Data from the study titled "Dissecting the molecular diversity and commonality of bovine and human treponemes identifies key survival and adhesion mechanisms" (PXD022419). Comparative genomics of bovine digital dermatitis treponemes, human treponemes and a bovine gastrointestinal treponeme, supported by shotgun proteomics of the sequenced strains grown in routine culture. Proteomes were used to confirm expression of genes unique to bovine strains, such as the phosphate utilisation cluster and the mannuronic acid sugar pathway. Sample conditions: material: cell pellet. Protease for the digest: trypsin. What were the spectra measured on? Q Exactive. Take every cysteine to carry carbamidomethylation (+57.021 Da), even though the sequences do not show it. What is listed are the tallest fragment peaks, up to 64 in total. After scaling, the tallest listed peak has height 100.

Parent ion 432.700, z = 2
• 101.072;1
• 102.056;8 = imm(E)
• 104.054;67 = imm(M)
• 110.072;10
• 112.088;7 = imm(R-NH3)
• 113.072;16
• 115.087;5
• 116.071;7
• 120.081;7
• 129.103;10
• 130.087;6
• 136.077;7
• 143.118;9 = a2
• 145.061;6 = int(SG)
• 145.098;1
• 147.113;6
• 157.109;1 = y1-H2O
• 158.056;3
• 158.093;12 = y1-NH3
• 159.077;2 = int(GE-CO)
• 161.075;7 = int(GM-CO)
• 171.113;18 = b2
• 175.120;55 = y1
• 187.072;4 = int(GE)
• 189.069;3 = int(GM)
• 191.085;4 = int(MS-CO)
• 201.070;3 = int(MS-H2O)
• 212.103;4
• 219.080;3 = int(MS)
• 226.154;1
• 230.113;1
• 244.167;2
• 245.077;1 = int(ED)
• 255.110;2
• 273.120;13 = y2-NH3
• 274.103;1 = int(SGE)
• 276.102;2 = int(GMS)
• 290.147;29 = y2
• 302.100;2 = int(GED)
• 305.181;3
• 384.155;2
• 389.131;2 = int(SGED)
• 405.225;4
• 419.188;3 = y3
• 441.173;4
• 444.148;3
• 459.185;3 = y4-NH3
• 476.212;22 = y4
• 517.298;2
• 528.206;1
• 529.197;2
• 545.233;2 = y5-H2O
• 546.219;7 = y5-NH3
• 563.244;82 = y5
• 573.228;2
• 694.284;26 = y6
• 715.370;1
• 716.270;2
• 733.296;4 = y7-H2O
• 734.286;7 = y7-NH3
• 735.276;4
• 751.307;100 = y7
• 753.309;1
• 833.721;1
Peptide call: LGMSGEDR
Conf.: almost certain
Theoretical neutral mass: 863.3807 Da
Bonds covered: 7 of 7
Measured neutral mass: 863.385 Da
Order taken from the database: none